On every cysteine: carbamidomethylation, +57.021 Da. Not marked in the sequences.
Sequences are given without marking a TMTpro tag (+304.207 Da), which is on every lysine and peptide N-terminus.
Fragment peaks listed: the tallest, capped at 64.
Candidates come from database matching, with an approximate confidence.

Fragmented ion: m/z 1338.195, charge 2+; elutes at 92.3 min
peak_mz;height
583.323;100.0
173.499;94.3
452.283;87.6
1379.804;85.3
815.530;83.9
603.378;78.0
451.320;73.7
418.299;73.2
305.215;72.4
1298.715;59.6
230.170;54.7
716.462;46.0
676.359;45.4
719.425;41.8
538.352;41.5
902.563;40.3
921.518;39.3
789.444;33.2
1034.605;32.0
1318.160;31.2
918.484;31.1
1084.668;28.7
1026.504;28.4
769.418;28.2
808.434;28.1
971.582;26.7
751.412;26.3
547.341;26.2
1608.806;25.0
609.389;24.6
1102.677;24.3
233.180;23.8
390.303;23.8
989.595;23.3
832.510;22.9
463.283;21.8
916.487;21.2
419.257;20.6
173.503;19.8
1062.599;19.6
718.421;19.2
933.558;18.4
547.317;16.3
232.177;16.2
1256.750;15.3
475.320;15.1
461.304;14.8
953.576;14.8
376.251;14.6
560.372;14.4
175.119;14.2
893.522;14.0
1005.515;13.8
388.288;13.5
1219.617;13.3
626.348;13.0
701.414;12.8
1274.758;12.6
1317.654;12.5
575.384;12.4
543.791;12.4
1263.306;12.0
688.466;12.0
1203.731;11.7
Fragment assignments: whole tag 305.215; b1 419.257; y1 451.320; y2 538.352; b2 547.317; y3 609.389; b3 676.359; y4-H2O 751.412; y4 769.418; b4 789.444; y5 916.487; b5 918.484; b6 1005.515; b8 1219.617
Rank 1: NQELESVDEGLLQFCASK
Match confidence: 99%
Modified residues: only the fixed ones; Elemental formula: C103[13C]14H189N25[15N]4O39S; Theoretical neutral mass: 2674.3769 Da; Share of listed intensity explained: 23%; Bonds covered: 12 of 17; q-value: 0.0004; Measured neutral mass: 2674.375 Da; Order not shown by the fragments: V7-D8, E9-Q13

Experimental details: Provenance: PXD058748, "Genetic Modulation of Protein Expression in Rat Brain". Organism(s): Rattus norvegicus. Sample conditions: material: whole brain. Digestion protease: trypsin. Instrument: Orbitrap Fusion; fragmentation: HCD.